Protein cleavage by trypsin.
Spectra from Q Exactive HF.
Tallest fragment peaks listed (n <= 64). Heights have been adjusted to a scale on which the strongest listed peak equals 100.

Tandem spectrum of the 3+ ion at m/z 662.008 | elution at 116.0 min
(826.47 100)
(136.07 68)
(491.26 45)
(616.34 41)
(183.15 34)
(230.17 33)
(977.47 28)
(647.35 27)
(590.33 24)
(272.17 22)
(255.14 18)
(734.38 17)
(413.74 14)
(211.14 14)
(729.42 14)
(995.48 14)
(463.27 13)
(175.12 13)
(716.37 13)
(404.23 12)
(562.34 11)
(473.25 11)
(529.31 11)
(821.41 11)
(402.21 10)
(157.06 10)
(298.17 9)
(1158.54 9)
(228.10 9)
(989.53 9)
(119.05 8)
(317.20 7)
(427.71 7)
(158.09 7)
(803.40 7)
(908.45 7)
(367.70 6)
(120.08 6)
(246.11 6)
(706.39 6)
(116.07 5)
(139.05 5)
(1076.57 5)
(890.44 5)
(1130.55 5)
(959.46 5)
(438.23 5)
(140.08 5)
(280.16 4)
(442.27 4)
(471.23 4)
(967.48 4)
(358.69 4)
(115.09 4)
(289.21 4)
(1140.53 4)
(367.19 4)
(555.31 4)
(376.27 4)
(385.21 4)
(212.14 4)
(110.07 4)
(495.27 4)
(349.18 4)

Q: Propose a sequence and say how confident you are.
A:
#1 (tmt)-SSSVGSSSSYPISSAVPR [almost certain]

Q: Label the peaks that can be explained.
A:
136.07,imm. Y
158.09,y_1-NH3
175.12,y_1
183.15,internal PI-CO
211.14,internal PI
228.10,internal SSA-H2O
230.17,whole tag
246.11,internal SSA
255.14,y_2-NH3
272.17,y_2
280.16,internal PIS-H2O
289.21,a_1
298.17,internal PIS
317.20,b_1
385.21,internal PISS
404.23,b_2
413.74,y_8 2+
442.27,y_4
463.27,a_3
473.25,b_3-H2O
491.26,b_3
495.27,y_9 2+
529.31,y_5
555.31,internal PISSAV
562.34,a_4
590.33,b_4
616.34,y_6
647.35,b_5
706.39,a_6
716.37,b_6-H2O
729.42,y_7
734.38,b_6
803.40,b_7-H2O
821.41,b_7
826.47,y_8
890.44,b_8-H2O
908.45,b_8
967.48,a_9
977.47,b_9-H2O
989.53,y_9
995.48,b_9
1076.57,y_10
1130.55,a_10
1140.53,b_10-H2O
1158.54,b_10

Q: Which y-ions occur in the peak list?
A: y1, y2, y4, y5, y6, y7, y8, y9 and y10.